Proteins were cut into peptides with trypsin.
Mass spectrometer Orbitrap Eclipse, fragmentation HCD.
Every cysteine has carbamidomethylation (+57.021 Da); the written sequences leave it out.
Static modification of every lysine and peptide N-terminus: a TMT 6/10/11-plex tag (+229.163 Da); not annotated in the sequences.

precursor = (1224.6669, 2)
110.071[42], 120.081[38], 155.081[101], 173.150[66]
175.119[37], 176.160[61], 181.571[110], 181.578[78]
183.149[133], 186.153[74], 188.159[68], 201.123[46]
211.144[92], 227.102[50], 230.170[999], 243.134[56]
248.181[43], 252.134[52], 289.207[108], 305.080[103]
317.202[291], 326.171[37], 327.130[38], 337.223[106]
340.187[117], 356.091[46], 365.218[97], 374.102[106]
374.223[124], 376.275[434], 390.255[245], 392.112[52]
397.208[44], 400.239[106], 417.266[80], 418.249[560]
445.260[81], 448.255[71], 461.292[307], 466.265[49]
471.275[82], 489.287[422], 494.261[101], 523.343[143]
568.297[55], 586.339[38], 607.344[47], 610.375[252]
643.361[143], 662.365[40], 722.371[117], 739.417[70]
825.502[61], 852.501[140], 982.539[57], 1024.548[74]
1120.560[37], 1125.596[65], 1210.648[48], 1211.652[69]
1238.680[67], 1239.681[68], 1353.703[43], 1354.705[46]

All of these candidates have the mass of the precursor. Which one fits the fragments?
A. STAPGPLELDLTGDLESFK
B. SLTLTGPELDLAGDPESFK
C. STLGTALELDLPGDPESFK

Answer: A
Compare the matched b and y ions: 16 for A, 5 for B and 6 for C.

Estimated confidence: secure
Identified fragments: 230.170 [tag ion]; 418.249 [b2]; 376.275 [y1]; 489.287 [b3]; 461.292 [a3]; 317.202 [b1]; 610.375 [y3]; 390.255 [a2]; 643.361 [b5]; 523.343 [y2]; 852.501 [y5]; 183.149 [int PL-CO]; 340.187 [int PLE]; 289.207 [a1]; 400.239 [b2-H2O]; 494.261 [int PGPLE]; 155.081 [int PG]; 365.218 [int PGPL]; 211.144 [int PL]; 471.275 [b3-H2O]; 1024.548 [y7]; 739.417 [y4]; 1211.652 [b10 13C]; 1239.681 [y9 13C]; 1238.680 [y9]; 1125.596 [y8]; 982.539 [b8]; 243.134 [int LE]; 568.297 [int PLELD]; 252.134 [int PGP]; 1210.648 [b10]; 607.344 [int PGPLEL]; 1354.705 [y10 13C]; 397.208 [int GPLE]; 1353.703 [y10]; 586.339 [b4]; 120.081 [imm F]